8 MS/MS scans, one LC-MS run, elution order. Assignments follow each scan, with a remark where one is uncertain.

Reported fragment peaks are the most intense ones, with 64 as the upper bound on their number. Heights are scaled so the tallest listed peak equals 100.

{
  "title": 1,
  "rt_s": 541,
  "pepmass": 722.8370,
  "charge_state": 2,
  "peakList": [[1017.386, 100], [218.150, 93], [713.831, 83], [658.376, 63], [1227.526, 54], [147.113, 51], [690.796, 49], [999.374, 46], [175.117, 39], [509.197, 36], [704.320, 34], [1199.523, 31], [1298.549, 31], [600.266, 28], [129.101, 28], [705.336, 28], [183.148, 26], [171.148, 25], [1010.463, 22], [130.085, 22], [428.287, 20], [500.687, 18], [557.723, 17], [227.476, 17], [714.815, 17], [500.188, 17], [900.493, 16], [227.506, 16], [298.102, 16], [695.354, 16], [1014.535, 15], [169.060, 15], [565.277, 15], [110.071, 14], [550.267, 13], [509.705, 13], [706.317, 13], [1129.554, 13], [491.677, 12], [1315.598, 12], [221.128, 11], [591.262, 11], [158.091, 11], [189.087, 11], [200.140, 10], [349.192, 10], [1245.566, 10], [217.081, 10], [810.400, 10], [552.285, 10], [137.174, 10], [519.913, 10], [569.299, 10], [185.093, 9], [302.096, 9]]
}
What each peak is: y1 147.113 | y2 218.150 | y4 428.287 | y8 900.493 | y9 1014.535 | y10 1129.554 | y10++ 565.277 | b9 1017.386 | b9++ 509.197 | b10++ 557.723 | b11 1227.526 | b12 1298.549 | y1-H2O 129.101 | y1-NH3 130.085 | y2-H2O 200.140 | b2-H2O 169.060 | b3-H2O 298.102 | b9-H2O 999.374 | b9-H2O++ 500.188 | b9-NH3++ 500.687 | a11 1199.523 | parent-H2O++ 713.831 | internal GED 302.096
Plausible peptides:
1) EGEDNSNRN[Deamidated]PIAK: 95%

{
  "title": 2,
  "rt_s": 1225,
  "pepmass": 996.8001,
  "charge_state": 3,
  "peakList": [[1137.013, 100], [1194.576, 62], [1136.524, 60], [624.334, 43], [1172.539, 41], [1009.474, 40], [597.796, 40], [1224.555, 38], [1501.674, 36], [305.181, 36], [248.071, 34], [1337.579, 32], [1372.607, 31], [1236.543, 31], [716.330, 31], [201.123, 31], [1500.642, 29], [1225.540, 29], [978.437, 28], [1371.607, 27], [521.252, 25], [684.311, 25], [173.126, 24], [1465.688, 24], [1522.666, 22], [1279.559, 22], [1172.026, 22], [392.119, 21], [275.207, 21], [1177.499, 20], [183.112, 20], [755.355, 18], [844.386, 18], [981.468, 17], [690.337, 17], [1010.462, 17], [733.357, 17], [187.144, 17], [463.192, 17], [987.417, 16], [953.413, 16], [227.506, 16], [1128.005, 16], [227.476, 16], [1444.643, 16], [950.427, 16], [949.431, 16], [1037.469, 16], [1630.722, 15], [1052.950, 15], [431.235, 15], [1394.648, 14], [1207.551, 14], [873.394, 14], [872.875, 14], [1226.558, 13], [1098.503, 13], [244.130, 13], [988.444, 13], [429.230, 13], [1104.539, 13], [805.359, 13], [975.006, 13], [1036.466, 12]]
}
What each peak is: y2 275.207 | y6 690.337 | y7 805.359 | y11 1177.499 | y14 1444.643 | y16 1630.722 | y22++ 1136.524 | y23++ 1172.026 | y24++ 1207.551 | y26++ 1279.559 | b2 201.123 | b4 429.230 | y22-NH3++ 1128.005 | b2-H2O 183.112 | a2 173.126
Plausible peptides:
1) VTLDSGAAPASEEKGEGPIGAEDDNEGDKK selected as M+2: 90%

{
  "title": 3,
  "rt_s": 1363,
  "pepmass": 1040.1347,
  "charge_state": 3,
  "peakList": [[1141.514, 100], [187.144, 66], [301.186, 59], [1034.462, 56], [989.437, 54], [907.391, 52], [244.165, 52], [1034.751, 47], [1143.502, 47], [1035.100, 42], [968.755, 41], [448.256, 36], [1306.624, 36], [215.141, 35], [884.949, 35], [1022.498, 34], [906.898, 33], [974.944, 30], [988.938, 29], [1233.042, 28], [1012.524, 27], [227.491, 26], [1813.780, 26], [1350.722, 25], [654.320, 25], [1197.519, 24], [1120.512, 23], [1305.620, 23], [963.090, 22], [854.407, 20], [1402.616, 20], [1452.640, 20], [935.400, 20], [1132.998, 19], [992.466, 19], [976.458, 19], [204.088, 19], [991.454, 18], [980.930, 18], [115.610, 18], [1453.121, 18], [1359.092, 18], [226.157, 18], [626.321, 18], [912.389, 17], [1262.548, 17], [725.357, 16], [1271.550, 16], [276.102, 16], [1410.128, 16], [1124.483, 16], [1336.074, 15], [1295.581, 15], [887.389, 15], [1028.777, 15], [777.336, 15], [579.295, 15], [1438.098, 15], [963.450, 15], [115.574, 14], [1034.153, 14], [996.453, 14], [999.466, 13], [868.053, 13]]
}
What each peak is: y2 244.165 | y3 301.186 | y4 448.256 | y5 579.295 | y10 1141.514 | y13++ 777.336 | y15 1813.780 | y15++ 907.391 | y19++ 1132.998 | y20++ 1197.519 | y21++ 1233.042 | y26++ 1452.640 | y26+++ 968.755 | b2 215.141 | b7 654.320 | b8 725.357 | b9 854.407 | b10 991.454 | b11 1120.512 | b13 1305.620 | b18++ 989.437 | b24++ 1336.074 | b26++ 1438.098 | y2-H2O 226.157 | y10-NH3 1124.483 | b17-NH3++ 912.389 | b18-NH3++ 980.930 | a2 187.144 | parent-NH3+++ 1034.462 | b10 M+1 992.466 | b13 M+1 1306.624
Plausible peptides:
1) TLTSGGHAEHEGKPYC[Carbamidomethyl]N[Deamidated]HPC[Carbamidomethyl]YAAMFGPK: 85%

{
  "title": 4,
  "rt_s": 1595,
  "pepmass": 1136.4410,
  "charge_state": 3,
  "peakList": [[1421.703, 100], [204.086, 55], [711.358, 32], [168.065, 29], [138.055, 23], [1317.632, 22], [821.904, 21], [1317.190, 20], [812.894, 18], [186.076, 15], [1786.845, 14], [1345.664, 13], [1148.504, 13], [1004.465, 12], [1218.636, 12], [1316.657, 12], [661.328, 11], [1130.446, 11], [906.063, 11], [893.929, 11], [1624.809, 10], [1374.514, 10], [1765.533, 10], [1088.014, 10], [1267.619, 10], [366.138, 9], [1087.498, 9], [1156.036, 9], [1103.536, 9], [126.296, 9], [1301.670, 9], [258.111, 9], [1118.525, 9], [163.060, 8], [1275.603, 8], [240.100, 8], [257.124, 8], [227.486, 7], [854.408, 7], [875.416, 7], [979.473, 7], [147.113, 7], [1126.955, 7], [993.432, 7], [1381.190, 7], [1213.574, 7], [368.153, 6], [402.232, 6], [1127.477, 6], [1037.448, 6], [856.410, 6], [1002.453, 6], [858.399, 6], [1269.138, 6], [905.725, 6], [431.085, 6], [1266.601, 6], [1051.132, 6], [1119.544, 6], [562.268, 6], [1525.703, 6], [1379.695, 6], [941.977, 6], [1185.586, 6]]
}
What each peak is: y1 147.113 | y4 402.232 | y5 562.268 | y6 661.328 | y9 1002.453 | y14++ 821.904 | y17++ 979.473 | y19++ 1087.498 | y20++ 1156.036 | b4 431.085 | b15 1765.533 | y14-H2O 1624.809 | y14-H2O++ 812.894 | parent-H2O+++ 1130.446
Plausible peptides:
1) C[Pyro-carbamidomethyl]DGDFDC[Carbamidomethyl]EDHTDEADC[Carbamidomethyl]PVKRPEDVC[Carbamidomethyl]GPTK: 35%

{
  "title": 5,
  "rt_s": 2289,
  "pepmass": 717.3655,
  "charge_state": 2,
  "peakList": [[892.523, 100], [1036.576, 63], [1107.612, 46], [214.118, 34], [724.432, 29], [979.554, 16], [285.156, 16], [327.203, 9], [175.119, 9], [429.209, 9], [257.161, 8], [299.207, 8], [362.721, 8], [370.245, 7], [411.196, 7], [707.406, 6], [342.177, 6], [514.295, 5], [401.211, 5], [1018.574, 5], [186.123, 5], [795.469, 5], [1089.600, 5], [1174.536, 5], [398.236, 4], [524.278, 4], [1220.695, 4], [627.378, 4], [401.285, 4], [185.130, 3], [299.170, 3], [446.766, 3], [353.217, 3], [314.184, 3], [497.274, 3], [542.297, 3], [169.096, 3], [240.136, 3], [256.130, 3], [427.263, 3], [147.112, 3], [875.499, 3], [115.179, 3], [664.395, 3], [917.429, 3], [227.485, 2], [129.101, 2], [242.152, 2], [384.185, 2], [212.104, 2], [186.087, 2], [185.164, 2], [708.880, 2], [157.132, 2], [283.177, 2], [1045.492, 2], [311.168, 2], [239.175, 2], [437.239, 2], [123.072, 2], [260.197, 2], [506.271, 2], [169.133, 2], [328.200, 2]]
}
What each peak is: y1 147.112 | y2 260.197 | b3 212.104 | b4 311.168 | b9 917.429 | b10 1045.492 | b11 1174.536 | y1-H2O 129.101 | a4 283.177
Plausible peptides:
1) GGPVQVLEDQELK plus a sodium ion in place of a proton (+21.982 Da), site not determined: 35%

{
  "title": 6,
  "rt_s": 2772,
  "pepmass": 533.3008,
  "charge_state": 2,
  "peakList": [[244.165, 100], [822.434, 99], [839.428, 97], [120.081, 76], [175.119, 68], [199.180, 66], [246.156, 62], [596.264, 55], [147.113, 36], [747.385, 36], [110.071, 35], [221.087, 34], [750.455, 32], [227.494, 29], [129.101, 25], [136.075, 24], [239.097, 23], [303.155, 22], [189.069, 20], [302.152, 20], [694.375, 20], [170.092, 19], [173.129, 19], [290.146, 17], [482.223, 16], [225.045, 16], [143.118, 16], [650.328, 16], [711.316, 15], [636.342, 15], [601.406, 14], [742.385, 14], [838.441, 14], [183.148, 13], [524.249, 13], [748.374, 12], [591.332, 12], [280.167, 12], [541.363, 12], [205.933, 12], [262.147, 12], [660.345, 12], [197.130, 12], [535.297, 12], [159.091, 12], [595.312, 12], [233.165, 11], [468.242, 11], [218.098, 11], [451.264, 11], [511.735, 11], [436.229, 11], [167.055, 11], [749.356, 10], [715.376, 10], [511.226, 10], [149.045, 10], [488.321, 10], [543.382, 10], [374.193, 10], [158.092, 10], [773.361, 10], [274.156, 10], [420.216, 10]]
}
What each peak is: y1 147.113 | y2 244.165 | y4 482.223 | y5 595.312 | y6 742.385 | y7 839.428 | y7++ 420.216 | b7 822.434 | y1-H2O 129.101 | y8-NH3++ 468.242 | a2 199.180 | F immonium 120.081
Plausible peptides:
1) IIPFLTDPK and a sodium ion in place of a proton (+21.982 Da), position not fixed by the fragments: 90%

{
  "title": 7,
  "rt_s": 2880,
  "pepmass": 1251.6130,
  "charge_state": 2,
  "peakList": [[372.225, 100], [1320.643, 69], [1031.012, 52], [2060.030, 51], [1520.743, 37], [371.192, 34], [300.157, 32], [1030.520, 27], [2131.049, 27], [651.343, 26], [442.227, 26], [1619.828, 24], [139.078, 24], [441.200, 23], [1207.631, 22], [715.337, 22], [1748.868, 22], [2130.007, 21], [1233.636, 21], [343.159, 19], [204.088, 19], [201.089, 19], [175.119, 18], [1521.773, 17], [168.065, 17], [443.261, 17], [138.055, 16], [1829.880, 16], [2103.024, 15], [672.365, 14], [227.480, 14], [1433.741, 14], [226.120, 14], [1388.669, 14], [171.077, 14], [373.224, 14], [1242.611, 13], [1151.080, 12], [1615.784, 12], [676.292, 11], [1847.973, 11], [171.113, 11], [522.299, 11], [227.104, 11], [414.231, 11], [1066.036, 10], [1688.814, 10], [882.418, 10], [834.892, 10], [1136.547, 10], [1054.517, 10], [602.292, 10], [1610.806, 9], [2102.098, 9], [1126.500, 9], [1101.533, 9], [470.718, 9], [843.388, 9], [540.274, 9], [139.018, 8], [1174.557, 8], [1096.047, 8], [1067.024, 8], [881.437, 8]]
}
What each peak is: y4 372.225 | y5 443.261 | y15 1521.773 | y20++ 1031.012 | b2 201.089 | b3 300.157 | b4 371.192 | b5 442.227 | b9 882.418 | b21 2131.049 | a21 2103.024 | parent-H2O++ 1242.611 | internal APG 226.120 | internal PDVE 441.200
Plausible peptides:
1) AEVAAPDVEVSLPSVEVDTLAPGAK, carrying a calcium ion in place of two protons (+37.947 Da) at an undetermined site: 40%

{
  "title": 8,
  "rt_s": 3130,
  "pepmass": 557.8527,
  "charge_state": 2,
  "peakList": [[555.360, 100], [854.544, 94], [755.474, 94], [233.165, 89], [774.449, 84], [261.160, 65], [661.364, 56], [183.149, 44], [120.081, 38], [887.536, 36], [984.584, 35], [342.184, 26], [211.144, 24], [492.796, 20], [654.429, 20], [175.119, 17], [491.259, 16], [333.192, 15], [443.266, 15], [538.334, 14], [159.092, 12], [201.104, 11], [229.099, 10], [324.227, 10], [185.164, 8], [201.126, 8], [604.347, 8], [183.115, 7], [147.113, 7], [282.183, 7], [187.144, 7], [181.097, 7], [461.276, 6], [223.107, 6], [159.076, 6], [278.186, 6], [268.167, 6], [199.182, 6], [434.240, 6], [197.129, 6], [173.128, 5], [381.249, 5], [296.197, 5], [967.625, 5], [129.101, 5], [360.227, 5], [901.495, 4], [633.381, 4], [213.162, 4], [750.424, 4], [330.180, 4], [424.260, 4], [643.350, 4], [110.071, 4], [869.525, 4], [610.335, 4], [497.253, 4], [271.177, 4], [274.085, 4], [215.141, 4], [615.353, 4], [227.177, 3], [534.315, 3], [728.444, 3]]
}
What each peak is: y1 175.119 | y5 555.360 | y5++ 278.186 | y6 654.429 | y7 755.474 | y8 854.544 | y9 967.625 | b2 261.160 | b3 360.227 | b4 461.276 | y2-NH3 271.177 | y5-NH3 538.334 | b4-H2O 443.266 | a2 233.165 | internal VP 197.129 | internal II-CO 199.182 | internal II 227.177 | internal PGI 268.167 | internal PGII 381.249 | F immonium 120.081
Plausible peptides:
1) FLVTVPGIIR: 99%

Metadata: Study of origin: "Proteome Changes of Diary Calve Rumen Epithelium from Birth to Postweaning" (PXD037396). Source organism: Bos taurus. Rumen epithelium ground in liquid nitrogen, lysed in urea buffer, reduced, alkylated, acetone precipitated, trypsin digested and C18 desalted. Label-free nanoLC-MS/MS on a C18 column with a Q Exactive HF, data-dependent top-40 HCD. Conditions of this sample: strain: Holstein; material: rumen epithelium. The sample was digested using trypsin. The instrument was Q Exactive HF, and the fragmentation method was HCD.